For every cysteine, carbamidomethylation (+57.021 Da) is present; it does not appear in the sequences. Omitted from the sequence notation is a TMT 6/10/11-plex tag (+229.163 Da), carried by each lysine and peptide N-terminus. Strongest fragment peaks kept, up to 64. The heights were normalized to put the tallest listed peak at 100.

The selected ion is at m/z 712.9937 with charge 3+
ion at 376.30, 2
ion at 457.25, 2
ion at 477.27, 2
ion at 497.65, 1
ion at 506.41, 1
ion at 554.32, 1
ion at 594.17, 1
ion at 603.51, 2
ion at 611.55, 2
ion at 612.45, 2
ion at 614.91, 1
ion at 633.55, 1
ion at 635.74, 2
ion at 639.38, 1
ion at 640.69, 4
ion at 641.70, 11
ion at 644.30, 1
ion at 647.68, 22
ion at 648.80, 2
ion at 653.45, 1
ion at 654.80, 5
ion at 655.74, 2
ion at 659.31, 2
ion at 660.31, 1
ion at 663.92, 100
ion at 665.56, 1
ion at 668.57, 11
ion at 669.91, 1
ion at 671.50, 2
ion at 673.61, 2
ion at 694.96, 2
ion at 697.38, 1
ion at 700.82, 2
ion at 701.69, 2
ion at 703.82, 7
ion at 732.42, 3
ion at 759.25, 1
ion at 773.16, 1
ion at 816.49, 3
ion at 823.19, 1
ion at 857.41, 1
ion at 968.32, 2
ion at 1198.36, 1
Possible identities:
1) ASSHS[+79.9663]SQTQGGGS[+79.9663]VTK (prob. 25%)
2) ASSHSS[+79.9663]QTQGGGS[+79.9663]VTK (prob. 20%)
3) AS[+79.9663]SHSSQTQGGGS[+79.9663]VTK (prob. 15%)
4) ASS[+79.9663]HSSQTQGGGS[+79.9663]VTK (prob. 15%)
5) something unlisted (prob. 25%)
Localization is not certain.
Assignments under the best match: 477.27 y2 | 640.69 b10++ | 732.42 b13-H3PO4++ | 816.49 y7-H3PO4

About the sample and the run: Organism(s): Homo sapiens. Nuclear/cytosolic fractionation; LysC/trypsin digestion, TMT labelling and pooling, Fe-NTA phosphopeptide enrichment, high-pH reversed-phase fractionation (6 fractions); nanoLC on Accucore150 C18, Orbitrap Fusion Lumos, SPS-MS3 TMT. Conditions of this sample: strain: HEK293T; material: cells; extract: phosphopeptide enrichment (Fe-NTA); fraction: 6. The protease here was trypsin. Setup: Orbitrap Fusion Lumos, CID. Fragment m/z values are accurate only to about 0.5.